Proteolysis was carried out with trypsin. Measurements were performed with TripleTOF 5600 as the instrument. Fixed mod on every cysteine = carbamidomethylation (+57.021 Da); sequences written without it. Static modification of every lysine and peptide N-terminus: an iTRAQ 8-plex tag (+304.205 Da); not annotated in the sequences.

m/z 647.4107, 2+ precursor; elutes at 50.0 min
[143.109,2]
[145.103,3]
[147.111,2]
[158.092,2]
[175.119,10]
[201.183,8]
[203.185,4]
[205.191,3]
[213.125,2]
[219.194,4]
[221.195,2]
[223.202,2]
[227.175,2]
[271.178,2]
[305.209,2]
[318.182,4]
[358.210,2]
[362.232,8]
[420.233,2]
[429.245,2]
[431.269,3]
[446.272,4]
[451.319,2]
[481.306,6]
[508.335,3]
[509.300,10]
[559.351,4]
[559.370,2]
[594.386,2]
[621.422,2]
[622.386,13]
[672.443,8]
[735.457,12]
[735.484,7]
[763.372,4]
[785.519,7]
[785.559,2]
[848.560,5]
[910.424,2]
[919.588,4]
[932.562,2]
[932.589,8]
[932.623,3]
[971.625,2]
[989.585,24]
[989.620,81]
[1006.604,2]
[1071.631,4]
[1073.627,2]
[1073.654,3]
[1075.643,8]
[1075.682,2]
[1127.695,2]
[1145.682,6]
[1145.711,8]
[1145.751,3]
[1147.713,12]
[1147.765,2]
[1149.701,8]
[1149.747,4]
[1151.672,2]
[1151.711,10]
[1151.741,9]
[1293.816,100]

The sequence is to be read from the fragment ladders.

Taking the precursor at m/z 647.4107 with its charge of 2+, we get a neutral mass of 1292.807 Da.

In the y series, reading runs from the C-terminus and begins at water plus a proton (19.018):
y1 175.119: +156.101 = R
y? 446.272: +271.153 = a gap that this step does not resolve
y? 559.351: +113.079 = L/I
y? 672.443: +113.092 = L/I
y? 785.519: +113.076 = L/I
y? 932.589: +147.070 = F
MH+ - last y ion: 361.23 = G with the terminal +304.21

b series from the N-terminal end, starting value H+ (1.007):
b1 362.232: +361.225 = G with the terminal +304.21
b2 509.300: +147.068 = F
b3 622.386: +113.086 = L/I
b5 848.560: +226.174 = possibly L/I + L/I
b6 919.588: +71.028 = A
b7 1006.604: +87.016 = S
Beyond the last b ion, up to the whole peptide (MH+, less water): 269.20 = perhaps L/I + R (order unknown)

Across the two ladders, b 1006.604 to the complement of y 175.119: 113.10 = L/I

It matches GFLLLASLR, which is 1292.812 Da by calculation. The steps do not tell L from I, so the letters chosen there are not shown by the ladders.

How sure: 0.99
Peak annotations: 1293.816: parent, 622.386: b3, 175.119: y1, 509.300: b2, 932.589: y8, 362.232: b1, 672.443: y6, 785.519: y7, 481.306: a2, 848.560: b5, 559.351: y5, 919.588: b6, 446.272: y4, 271.178: y2-NH3, 358.210: y3-NH3, 158.092: y1-NH3, 594.386: a3, 305.209: intact tag, 429.245: y4-NH3, 1006.604: b7